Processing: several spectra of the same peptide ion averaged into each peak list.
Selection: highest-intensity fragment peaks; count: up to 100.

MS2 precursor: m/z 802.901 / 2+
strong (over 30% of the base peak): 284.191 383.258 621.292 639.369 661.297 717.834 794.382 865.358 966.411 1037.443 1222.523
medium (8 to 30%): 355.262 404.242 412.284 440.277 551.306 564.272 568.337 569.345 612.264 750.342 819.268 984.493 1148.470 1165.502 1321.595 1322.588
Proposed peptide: VALVGQATDEGC[Carbamidomethyl]SLGK (prob. 99%)
Theoretical neutral mass: 1603.7876 Da; Explained intensity: 94%; Bonds covered: 11 of 15
Fragment annotation: 284.191: b3, 355.262: a4, 383.258: b4, 404.242: y4, 412.284: a5, 440.277: b5, 551.306: b6-NH3, 564.272: y5, 568.337: b6, 621.292: y6, 639.369: b7, 661.297: y13++, 717.834: y14++, 750.342: y7, 794.382: prec-NH3++, 865.358: y8, 966.411: y9, 984.493: b10, 1037.443: y10, 1148.470: y11-NH3, 1165.502: y11, 1222.523: y12, 1321.595: y13, 1322.588: y13 iso1

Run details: Biological source: Zea mays. Tandem mass spectra were obtained by CID.